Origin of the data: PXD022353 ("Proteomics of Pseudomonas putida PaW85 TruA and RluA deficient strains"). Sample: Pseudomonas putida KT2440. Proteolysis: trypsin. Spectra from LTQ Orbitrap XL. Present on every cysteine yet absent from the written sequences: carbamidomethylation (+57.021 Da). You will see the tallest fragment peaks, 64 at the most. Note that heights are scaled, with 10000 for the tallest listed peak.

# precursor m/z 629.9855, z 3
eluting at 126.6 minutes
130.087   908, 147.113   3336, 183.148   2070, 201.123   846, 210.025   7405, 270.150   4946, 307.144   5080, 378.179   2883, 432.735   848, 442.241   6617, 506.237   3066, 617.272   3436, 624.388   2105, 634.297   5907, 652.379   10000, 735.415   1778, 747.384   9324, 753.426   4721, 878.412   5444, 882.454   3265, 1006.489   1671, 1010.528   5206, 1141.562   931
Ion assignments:
147.113	y_1 +K
307.144	y_2 +C
378.179	y_3 +A
506.237	y_4 +Q
634.297	y_5 +Q
747.384	y_6 +I
878.412	y_7 +M
1006.489	y_8 +Q
442.241	b_4
270.150	b_5^2 +P
652.379	b_6 +I
753.426	b_7 +T
882.454	b_8 +E
1010.528	b_9 +Q
1141.562	b_10 +M
130.087	y_1-17
617.272	y_5-17
735.415	b_7-18
432.735	b_8-18^2
Call: GREVPITEQMIQQACK (99%)
PTMs: only the fixed ones
Error: +0.2 ppm
Matched intensity: 86%
Bond coverage: 12 of 15
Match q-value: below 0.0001
From protein: Multifunctional fatty acid oxidation complex subunit alpha (PP_2118, Q88L19)
Protein positions: 37-52
Species: Pseudomonas putida